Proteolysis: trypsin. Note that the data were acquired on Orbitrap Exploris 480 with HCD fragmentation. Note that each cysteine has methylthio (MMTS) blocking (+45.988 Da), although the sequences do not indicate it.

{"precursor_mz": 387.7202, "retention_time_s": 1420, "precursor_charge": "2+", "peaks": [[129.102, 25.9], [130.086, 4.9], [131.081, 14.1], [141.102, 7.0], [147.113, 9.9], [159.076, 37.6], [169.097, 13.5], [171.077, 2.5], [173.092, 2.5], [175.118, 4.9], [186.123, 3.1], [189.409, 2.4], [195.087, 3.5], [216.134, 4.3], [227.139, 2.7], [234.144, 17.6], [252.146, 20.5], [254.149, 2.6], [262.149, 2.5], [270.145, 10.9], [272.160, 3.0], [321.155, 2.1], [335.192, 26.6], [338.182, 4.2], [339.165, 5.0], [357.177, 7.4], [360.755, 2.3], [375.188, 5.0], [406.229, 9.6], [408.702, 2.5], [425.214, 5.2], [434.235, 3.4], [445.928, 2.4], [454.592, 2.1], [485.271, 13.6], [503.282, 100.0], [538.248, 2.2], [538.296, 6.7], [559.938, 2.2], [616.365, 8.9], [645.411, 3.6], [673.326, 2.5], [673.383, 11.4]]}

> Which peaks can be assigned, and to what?
y1 147.113, y2 234.144, y3 335.192, y4 406.229, y5 503.282, y5^2+ 252.146, y6 616.365, y7 673.383, b2 159.076, b3 272.160, y1-18 129.102, y1-17 130.086, y2-18 216.134, y5-18 485.271, b3-18 254.149, a2 131.081, int. PA-28 141.102, int. PA 169.097, int. AT 173.092, int. PAT 270.145, int. PATS 357.177

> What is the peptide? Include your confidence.
TGLPATSK (99%)

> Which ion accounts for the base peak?
m/z 503.282 is labelled y5, which refers to the last 5 residues (PATSK), charge 1+.

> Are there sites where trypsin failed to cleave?
There are none.

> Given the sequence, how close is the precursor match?
Theoretical m/z 387.7214; mass error -3.2 ppm.